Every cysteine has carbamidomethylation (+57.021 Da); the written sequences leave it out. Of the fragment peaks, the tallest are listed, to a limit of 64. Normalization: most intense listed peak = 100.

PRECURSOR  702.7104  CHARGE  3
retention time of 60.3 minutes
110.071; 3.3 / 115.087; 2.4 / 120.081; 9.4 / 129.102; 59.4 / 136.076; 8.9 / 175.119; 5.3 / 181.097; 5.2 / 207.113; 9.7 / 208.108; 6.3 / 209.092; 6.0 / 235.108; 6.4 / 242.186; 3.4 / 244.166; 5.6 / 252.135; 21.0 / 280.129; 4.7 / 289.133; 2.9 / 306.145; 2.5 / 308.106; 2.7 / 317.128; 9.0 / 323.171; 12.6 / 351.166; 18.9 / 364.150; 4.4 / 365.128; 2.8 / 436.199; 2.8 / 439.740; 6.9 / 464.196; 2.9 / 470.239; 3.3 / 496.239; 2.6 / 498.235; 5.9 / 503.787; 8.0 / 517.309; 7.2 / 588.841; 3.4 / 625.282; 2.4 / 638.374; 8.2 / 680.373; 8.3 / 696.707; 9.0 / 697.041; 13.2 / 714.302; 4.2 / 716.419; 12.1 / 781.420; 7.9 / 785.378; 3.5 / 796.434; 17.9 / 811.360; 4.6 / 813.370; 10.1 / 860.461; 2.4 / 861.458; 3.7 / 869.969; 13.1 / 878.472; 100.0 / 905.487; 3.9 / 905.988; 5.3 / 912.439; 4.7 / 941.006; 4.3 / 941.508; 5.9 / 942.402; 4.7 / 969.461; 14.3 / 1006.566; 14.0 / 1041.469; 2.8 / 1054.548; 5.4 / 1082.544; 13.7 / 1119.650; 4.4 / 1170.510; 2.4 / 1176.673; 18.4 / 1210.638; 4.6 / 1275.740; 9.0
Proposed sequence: QPAAFCGVVGLKPTYGVVSR
Posterior probability: 99%
PTMs: only the fixed ones | Calculated monoisotopic mass: 2105.1092 Da | Matched intensity: 71% | Backbone bonds with an ion: 14 of 19
Peaks accounted for: 120.081 F immonium; 136.076 Y immonium; 175.119 y1; 208.108 b2-H2O; 209.092 b2-NH3; 242.186 int(LK); 280.129 b3-NH3; 308.106 int(FC); 317.128 int(CGV); 351.166 b4-NH3; 365.128 int(FCG); 439.740 y8++; 464.196 int(FCGV); 498.235 b5-NH3; 503.787 y9++; 517.309 y5; 588.841 y11++; 638.374 y12++; 680.373 y6; 696.707 p-H2O+++; 697.041 p-NH3+++; 714.302 b7-H2O; 716.419 y14++; 781.420 y7; 796.434 y15++; 813.370 b8-H2O; 860.461 y8-H2O; 869.969 y16++; 878.472 y8; 905.487 y17++; 905.988 y17++ isotope; 912.439 b9-H2O; 941.006 y18++; 941.508 y18++ isotope; 969.461 b10-H2O; 1006.566 y9; 1082.544 b11-H2O; 1119.650 y10; 1176.673 y11; 1210.638 b12-H2O; 1275.740 y12

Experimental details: enzyme=trypsin. Instrument: Orbitrap Exploris 480; fragmentation: HCD.